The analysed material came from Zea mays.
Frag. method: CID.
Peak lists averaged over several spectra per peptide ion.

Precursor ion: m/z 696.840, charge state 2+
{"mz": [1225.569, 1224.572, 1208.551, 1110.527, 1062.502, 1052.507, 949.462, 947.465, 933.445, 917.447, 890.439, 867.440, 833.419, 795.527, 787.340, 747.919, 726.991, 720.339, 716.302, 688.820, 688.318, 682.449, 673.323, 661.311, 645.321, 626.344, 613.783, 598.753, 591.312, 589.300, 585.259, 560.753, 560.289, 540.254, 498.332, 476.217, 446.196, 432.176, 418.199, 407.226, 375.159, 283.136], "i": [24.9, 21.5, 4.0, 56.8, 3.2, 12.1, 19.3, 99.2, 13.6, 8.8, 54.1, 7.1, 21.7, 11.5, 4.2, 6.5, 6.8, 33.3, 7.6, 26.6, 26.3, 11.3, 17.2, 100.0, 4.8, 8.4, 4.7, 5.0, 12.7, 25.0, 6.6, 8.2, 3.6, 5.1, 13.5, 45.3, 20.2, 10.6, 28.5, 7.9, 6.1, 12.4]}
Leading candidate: APNYGGLMIWDR
Conf.: secure, 99%
Formula: C63H93N17O17S
Calculated monoisotopic mass: 1391.6656 Da
Explained intensity: 78%
Backbone bonds with an ion: 9 of 11
Order not fixed by the main ion series: W10-R12
Peak identities: 661.31 -> y11 2+, 947.47 -> y8, 1110.53 -> y9, 890.44 -> y7, 476.22 -> y3, 720.34 -> y5, 418.20 -> a4, 688.82 -> p-NH3 2+ 13C, 688.32 -> p-NH3 2+, 589.30 -> y4, 1225.57 -> y10 13C, 833.42 -> y6, 1224.57 -> y10, 446.20 -> b4, 673.32 -> b7, 283.14 -> b3, 432.18 -> int(PNYG), 917.45 -> b9, 375.16 -> int(PNY), 645.32 -> a7, 787.34 -> b8-NH3